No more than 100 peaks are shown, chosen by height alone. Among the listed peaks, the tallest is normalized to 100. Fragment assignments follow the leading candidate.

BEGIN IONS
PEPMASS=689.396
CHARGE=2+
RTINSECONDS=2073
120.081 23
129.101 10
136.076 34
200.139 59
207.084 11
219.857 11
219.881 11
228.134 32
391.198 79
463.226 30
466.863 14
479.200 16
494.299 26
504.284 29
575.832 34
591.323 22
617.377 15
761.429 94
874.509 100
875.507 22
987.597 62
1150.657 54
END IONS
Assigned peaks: 463.226 is y5 | 591.323 is y6 +K | 761.429 is y8 +AV | 874.509 is y9 +I | 987.597 is y10 +I | 494.299 is y10^2+ | 1150.657 is y11 +Y | 575.832 is y11^2+ | 228.134 is b2 +NL | 391.198 is b3 +Y | 504.284 is b4 +I | 617.377 is b5 +I | 200.139 is a2 | 136.076 is Y immonium | 875.507 is y9 M+1
Plausible peptides:
1) NLYIIAVKGSGSR (99%)
Modifications: none | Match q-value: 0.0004 | Source protein: Large ribosomal subunit protein uL14A (RPL23A, P0CX41) | Protein positions: 33-45

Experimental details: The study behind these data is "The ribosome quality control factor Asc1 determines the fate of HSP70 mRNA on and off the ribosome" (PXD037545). The origin of the sample is Saccharomyces cerevisiae. Digestion was done with trypsin. Data were collected on Orbitrap Fusion.